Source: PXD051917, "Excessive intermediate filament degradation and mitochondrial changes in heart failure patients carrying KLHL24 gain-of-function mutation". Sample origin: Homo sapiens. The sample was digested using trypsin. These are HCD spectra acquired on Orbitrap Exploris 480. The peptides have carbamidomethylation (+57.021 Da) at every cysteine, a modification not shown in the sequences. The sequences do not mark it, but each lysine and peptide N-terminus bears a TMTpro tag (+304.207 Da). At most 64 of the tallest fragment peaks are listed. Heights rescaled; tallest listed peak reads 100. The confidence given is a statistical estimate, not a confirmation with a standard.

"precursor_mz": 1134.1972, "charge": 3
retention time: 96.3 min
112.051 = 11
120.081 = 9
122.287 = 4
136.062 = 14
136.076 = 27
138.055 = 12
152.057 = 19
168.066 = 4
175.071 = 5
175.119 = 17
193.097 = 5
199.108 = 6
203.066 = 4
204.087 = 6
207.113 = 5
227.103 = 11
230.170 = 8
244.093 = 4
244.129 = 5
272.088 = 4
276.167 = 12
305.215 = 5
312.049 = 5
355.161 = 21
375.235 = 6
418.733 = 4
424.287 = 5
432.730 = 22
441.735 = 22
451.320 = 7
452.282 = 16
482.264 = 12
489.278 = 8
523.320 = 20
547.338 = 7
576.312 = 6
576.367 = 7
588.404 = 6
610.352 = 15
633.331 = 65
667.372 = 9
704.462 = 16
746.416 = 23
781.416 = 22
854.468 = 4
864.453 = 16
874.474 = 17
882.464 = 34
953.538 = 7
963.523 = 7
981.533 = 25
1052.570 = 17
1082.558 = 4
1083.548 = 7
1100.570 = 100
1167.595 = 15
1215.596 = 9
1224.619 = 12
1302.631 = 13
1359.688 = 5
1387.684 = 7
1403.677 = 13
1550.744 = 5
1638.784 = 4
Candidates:
1. FASGNTVADGYSSSDSFTSDPEQIGSNVTR | 0.99
Modifications: only the fixed ones | Backbone bonds with an ion: 24 of 29 | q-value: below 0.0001 | Taxon: Homo sapiens | Order not shown by the fragments: S12-S16, P21-E22
What each peak is: 120.08 = imm F, 136.08 = imm Y, 175.07 = internal-SS, 175.12 = y1, 199.11 = internal-PE-CO, 203.07 = internal-SD, 227.10 = internal-PE, 244.09 = internal-ADG, 276.17 = y2, 305.22 = intact tag, 355.16 = internal-PEQ, 375.24 = y3, 424.29 = a1, 452.28 = b1, 489.28 = y4, 523.32 = b2, 576.31 = y5, 610.35 = b3, 633.33 = y6, 667.37 = b4, 746.42 = y7, 781.42 = b5, 854.47 = a6, 864.45 = b6-H2O, 874.47 = y8, 882.46 = b6, 953.54 = a7, 963.52 = b7-H2O, 981.53 = b7, 1052.57 = b8, 1082.56 = y10-H2O, 1083.55 = y10-NH3, 1100.57 = y10, 1167.60 = b9, 1215.60 = y11, 1224.62 = b10, 1302.63 = y12, 1359.69 = a11, 1387.68 = b11, 1403.68 = y13, 1550.74 = y14